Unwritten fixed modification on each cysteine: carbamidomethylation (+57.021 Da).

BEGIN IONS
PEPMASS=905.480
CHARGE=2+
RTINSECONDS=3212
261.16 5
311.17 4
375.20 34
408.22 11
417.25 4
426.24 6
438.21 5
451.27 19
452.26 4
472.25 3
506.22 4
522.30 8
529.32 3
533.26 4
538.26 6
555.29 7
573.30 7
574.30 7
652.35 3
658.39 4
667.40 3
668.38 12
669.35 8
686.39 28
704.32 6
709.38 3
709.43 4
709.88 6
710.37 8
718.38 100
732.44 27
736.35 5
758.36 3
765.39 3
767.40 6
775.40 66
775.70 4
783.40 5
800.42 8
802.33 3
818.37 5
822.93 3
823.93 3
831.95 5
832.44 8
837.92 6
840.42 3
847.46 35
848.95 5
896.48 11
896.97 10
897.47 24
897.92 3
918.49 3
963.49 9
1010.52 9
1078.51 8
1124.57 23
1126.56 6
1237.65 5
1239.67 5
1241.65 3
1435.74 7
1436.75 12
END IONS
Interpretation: FLNPTLNYDPLAYIR, 99%
PTMs: none | Monoisotopic mass: 1808.9461 Da | Matched intensity: 77% | Cleavages seen: 11 of 14 | Taxon: Mycobacterium phage | Neutral mass: 1808.945 Da | Peptide ends: one end was not made by the enzyme | Order not fixed by the main ion series: P10-L11, Y13-R15
Peak labels: 451.27 -> y3; 522.30 -> y4; 732.44 -> y6; 847.46 -> y7; 1010.52 -> y8; 1124.57 -> y9; 1237.65 -> y10; 1435.74 -> y12; 718.38 -> y12^2; 775.40 -> y13^2; 831.95 -> y14^2; 261.16 -> b2; 375.20 -> b3; 472.25 -> b4; 573.30 -> b5; 686.39 -> b6; 800.42 -> b7; 963.49 -> b8; 1078.51 -> b9; 709.38 -> y12-H2O^2; 709.88 -> y12-NH3^2; 822.93 -> y14-H2O^2; 555.29 -> b5-H2O; 668.38 -> b6-H2O; 669.35 -> b6-NH3; 783.40 -> b7-NH3; 658.39 -> a6; 896.48 -> p-H2O^2; 896.97 -> p-NH3^2; 426.24 -> internal LNPT; 506.22 -> internal LNYD; 704.32 -> internal PTLNYD; 832.44 -> y14^2 13C; 1436.75 -> y12 13C

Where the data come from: The sample was obtained from Mycobacterium phage Bxb1. The sample: material: purified phage particles; extract: SDS lysate, S-trap tryptic digest. Cleavage enzyme: trypsin. Note that the instrument was timsTOF Pro 2.